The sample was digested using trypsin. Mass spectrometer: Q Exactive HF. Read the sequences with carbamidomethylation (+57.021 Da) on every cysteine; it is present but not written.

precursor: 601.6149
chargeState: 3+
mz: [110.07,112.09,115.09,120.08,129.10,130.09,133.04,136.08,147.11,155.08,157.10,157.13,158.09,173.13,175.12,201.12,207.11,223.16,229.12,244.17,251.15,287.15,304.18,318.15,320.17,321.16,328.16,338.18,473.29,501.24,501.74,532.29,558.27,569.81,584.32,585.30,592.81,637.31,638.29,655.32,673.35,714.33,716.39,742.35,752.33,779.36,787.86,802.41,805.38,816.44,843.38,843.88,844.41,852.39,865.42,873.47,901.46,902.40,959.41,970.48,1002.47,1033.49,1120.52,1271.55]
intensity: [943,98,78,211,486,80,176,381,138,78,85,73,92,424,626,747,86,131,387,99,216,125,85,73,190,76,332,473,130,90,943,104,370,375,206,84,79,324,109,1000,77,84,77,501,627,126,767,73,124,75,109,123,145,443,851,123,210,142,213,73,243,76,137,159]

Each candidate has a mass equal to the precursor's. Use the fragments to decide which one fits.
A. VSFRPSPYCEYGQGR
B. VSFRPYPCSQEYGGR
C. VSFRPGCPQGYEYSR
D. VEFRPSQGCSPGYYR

Choice D, VEFRPSQGCSPGYYR.

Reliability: almost certain, 99%
Peak identities: y5 655.32 | y13++ 787.86 | a2 201.12 | y1 175.12 | y6 742.35 | y2 338.18 | y14++ 852.39 | b2 229.12 | imm Y 136.08 | y4 558.27 | y5++ 328.16 | y8 959.41 | imm F 120.08 | b8 901.46 | y2-H2O 320.17 | imm C(cam) 133.04 | y11 1271.55 | y13-NH3++ 779.36 | y14-NH3++ 843.88 | y14-H2O++ 843.38 | y5-NH3 638.29 | b4 532.29 | imm R-NH3 112.09 | y1-NH3 158.09 | y3 501.24 | internal FR 304.18 | y12++ 714.33 | internal PG 155.08 | y2-NH3 321.16 | internal PGY 318.15